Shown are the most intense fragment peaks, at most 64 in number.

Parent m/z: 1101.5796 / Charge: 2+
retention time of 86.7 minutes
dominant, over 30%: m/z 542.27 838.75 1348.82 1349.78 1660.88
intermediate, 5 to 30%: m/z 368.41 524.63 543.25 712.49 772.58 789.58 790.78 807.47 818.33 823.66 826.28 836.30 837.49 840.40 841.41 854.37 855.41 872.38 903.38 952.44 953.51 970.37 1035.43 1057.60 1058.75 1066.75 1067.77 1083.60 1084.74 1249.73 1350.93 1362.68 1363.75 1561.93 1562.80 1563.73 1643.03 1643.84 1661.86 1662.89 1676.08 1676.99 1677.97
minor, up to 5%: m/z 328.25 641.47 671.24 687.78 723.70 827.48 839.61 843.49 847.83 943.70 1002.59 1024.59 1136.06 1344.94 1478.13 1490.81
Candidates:
1. SYFEPTEPGQLIQAVPGAGLK (99%)
Matched intensity: 69% | Backbone bonds with an ion: 9 of 20 | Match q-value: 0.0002 | Taxon: Myxococcus xanthus | Neutral mass: 2201.145 Da
Peak identities: 542.27 = y6, 543.25 = y6 13C, 641.47 = y7, 712.49 = y8, 826.28 = a7, 836.30 = b7-H2O, 837.49 = b7-H2O 13C, 838.75 = y17^2, 840.40 = y9, 841.41 = y9 13C, 854.37 = b7, 855.41 = b7 13C, 903.38 = y18^2, 953.51 = y10, 1066.75 = y11, 1067.77 = y11 13C, 1249.73 = b11, 1348.82 = y14, 1349.78 = y14 13C, 1362.68 = b12, 1363.75 = b12 13C, 1490.81 = b13, 1660.88 = b15, 1661.86 = b15 13C, 1676.08 = y17, 1676.99 = y17 13C

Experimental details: The sample derives from Myxococcus xanthus DK 1622. The sample: strain: DK1622; material: colony cells from interaction zone; medium: CTT agar (1.5%); pairing: wild type with wild type (non-boundary); genotype: wild type. Peptides were generated by digestion with trypsin. Note that the data were acquired on LTQ Orbitrap Velos with CID fragmentation. Fragments were measured at unit resolution, so match them within 0.5 m/z.